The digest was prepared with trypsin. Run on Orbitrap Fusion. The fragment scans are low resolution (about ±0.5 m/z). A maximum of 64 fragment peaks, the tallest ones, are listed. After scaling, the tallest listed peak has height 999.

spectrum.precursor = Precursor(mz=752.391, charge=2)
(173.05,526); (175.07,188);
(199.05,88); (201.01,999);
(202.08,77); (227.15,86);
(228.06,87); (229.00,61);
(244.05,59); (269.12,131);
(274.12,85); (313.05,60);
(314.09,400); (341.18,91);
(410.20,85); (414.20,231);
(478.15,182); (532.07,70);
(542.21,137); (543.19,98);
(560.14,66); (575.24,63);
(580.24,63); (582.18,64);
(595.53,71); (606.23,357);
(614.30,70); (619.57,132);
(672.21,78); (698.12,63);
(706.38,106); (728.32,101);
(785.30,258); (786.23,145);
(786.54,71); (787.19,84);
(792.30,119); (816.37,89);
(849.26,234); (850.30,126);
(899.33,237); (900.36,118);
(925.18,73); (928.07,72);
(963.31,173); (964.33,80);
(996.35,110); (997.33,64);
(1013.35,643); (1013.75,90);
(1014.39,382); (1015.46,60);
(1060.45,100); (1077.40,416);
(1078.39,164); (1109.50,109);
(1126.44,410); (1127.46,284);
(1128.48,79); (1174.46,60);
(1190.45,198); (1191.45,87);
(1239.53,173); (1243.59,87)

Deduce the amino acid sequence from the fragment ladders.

Since the precursor at m/z 752.391 has charge 2+, its neutral mass is 1502.767 Da.

y series | from C-terminus | start H2O + H+ (19.018):
y1 175.07: +156.05 = R
y2 274.12: +99.05 = V
y4 478.15: +204.03 = possibly F + G, or G + M(+15.99) (order not shown)
y5 606.23: +128.08 = K/Q
y6 792.30: +186.07 = W
y7 849.26: +56.96 = G
y8 963.31: +114.05 = N
y9 1077.40: +114.09 = N
y10 1190.45: +113.05 = L/I
Subtract the last y ion from the whole peptide (MH+): 313.32 = an unresolved gap

b ladder (N-terminus first), start = proton (1.007):
b2 201.01: +200.00 = possibly A + E, or L/I + S, or T + V (order not shown)
b3 314.09: +113.08 = L/I

That gives [gap 200.00]LLNNGW(K/Q)[gap 204.03]VR; these steps do not settle the rest. Leu and Ile weigh the same, so both are written L.

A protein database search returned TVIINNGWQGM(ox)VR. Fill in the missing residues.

200.00: TV, 200.116 by calculation
204.03: GM(ox), 204.057 by calculation
The whole peptide comes to 1502.766 Da, against 1502.767 measured.

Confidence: 0.99
Fragment matches: a2 at 173.05, y1 at 175.07, b2 at 201.01, y2 at 274.12, b3 at 314.09, b4-17 at 410.20, y4 at 478.15, y5 at 606.23, y6 at 792.30, y7 at 849.26, y7 13C at 850.30, y8 at 963.31, y8 13C at 964.33, y9-17 at 1060.45, y9 at 1077.40, y9 13C at 1078.39, y10 at 1190.45, y10 13C at 1191.45